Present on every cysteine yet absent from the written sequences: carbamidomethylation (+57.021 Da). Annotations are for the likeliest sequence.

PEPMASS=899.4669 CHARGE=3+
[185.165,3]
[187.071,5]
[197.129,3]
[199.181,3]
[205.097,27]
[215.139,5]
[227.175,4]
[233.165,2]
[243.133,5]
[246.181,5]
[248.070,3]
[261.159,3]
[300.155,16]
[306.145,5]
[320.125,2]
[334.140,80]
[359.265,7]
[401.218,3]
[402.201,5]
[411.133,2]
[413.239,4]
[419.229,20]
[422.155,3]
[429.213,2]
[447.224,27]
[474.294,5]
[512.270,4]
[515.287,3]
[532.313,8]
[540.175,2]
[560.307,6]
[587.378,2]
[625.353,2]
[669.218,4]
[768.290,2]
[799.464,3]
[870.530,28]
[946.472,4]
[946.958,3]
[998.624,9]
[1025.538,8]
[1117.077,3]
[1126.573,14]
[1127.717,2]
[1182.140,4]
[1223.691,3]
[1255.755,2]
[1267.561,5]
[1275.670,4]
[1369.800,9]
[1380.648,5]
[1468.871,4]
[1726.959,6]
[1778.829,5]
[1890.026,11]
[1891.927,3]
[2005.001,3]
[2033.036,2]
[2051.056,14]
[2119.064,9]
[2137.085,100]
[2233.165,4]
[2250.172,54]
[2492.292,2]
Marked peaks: int. GE (187.071), int. IL-CO (199.181), b(2) (205.097), int. EI-CO (215.139), int. IL (227.175), int. EI (243.133), y(2) (246.181), int. SC (248.070), int. GEI (300.155), a(3) (306.145), b(3) (334.140), y(3) (359.265), int. SCY (411.133), int. GEIL (413.239), a(4) (419.229), int. YEE (422.155), b(4)-H2O (429.213), b(4) (447.224), y(4) (474.294), int. PSVID (512.270), a(5) (532.313), int. SCYE (540.175), b(5) (560.307), y(5) (587.378), int. PSVIDI (625.353), y(14)++ (799.464), y(8) (870.530), y(9) (998.624), y(17)++ (1025.538), y(19)-NH3++ (1117.077), y(20)++ (1182.140), y(11) (1255.755), y(12) (1369.800), y(13) (1468.871), y(15) (1726.959), y(16) (1890.026), y(17)-NH3 (2033.036), y(18)-H2O (2119.064), y(18) (2137.085), y(19)-NH3 (2233.165), y(19) (2250.172), y(21) (2492.292)
First choice: FGEILSCYEEVNEKKPSVIDIVK
Assignment confidence: very high
PTMs: only the fixed ones | Share of listed intensity explained: 85% | Bonds covered: 17 of 22 | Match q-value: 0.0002 | Source protein: Uncharacterized protein (NVIE_004690, A0A060HH37) | Residues: 165-187 | Protein's organism: Nitrososphaera viennensis | Precursor neutral mass: 2695.379 Da | Order not shown by the fragments: F1-G2, E13-K14, P16-V18, V22-K23

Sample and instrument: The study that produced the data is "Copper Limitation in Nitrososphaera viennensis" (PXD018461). Sampled organism(s): Nitrososphaera viennensis EN76. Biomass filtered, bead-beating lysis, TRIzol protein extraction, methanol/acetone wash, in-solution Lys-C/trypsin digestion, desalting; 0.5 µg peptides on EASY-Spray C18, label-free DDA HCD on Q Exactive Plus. Conditions of this sample: strain: EN76; material: cells; treatment: copper limitation (TETA chelator); time: 13 days; extract: TRIzol protein extract. Protein digestion was performed with trypsin. The data come from Q Exactive Plus. Where isotope peaks gave a fragment's charge, it was converted to its singly charged m/z.